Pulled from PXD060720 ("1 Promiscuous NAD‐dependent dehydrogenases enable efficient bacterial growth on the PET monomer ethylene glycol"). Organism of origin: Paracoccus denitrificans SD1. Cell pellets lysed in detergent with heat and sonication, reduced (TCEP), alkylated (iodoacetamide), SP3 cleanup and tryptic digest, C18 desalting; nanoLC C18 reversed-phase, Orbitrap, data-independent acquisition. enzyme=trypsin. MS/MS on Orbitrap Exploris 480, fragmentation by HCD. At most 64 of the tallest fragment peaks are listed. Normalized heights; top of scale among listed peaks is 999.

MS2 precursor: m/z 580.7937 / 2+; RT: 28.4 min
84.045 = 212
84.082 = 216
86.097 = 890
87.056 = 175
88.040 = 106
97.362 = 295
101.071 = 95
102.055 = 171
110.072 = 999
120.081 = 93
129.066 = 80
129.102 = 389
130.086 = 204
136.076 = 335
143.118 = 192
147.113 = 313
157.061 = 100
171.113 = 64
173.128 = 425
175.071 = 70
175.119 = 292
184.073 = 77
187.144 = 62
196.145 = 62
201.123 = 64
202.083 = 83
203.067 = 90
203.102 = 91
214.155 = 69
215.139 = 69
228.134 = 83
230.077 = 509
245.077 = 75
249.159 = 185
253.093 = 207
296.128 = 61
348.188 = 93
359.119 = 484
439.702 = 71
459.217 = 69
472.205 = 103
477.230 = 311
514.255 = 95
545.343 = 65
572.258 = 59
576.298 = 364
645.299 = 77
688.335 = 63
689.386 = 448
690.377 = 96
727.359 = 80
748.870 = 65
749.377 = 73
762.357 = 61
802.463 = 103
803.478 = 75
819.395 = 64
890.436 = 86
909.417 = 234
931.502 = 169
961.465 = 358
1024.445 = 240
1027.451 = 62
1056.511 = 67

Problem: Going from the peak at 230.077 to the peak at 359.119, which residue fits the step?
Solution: The gap equals 129.042 and corresponds to glutamate (E), which has a residue mass of 129.043.

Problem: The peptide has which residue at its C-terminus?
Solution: The residue is lysine (K).

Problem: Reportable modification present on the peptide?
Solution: No, none to report.

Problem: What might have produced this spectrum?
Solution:
- NDELLVENSK (99%)

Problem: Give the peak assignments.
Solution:
m/z 147.11: y1+
m/z 348.19: y3+
m/z 477.23: y4+
m/z 576.30: y5+
m/z 689.39: y6+
m/z 802.46: y7+
m/z 931.50: y8+
m/z 230.08: b2+
m/z 359.12: b3+
m/z 472.21: b4+
m/z 129.10: y1-H2O+
m/z 130.09: y1-NH3+
m/z 459.22: y4-H2O+
m/z 87.06: a1+
m/z 202.08: a2+
m/z 84.05: imm(E-H2O)
m/z 84.08: imm(K-NH3)
m/z 86.10: imm(L/I)
m/z 88.04: imm(D)
m/z 102.06: imm(E)

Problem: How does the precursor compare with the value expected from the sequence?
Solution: The calculated m/z is 580.7933, so the error is +0.7 ppm.

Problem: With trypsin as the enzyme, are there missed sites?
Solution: None were missed.